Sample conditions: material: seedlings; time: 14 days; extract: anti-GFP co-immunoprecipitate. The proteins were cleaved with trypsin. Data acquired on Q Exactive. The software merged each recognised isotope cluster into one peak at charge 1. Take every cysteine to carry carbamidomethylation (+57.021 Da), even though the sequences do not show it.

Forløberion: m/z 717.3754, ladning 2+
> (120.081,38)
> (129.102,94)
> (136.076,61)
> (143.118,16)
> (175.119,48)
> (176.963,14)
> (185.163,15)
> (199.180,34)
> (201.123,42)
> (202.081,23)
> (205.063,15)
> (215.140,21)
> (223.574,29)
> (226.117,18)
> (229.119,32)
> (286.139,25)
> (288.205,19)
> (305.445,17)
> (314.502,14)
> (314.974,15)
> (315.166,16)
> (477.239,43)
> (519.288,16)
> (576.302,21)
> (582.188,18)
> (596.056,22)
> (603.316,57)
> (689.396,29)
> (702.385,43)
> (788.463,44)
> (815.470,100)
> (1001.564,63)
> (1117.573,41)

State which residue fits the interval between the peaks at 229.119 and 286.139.
That is a gap of 57.020, so it matches glycine (G) (residue mass 57.021).

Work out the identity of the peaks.
815.470 = y7 | 1001.564 = y9 | 603.316 = y5 | 175.119 = y1 | 702.385 = y6 | 201.123 = a2 | 229.119 = b2 | 286.139 = b3 | 315.166 = internal VSQ

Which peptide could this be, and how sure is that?
DLGM(+15.99)SVLVSQVNR
Assignment confidence: 99%

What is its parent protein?
Threonine synthase 2, chloroplastic (TS2, Q9SSP5), residues 195 to 207.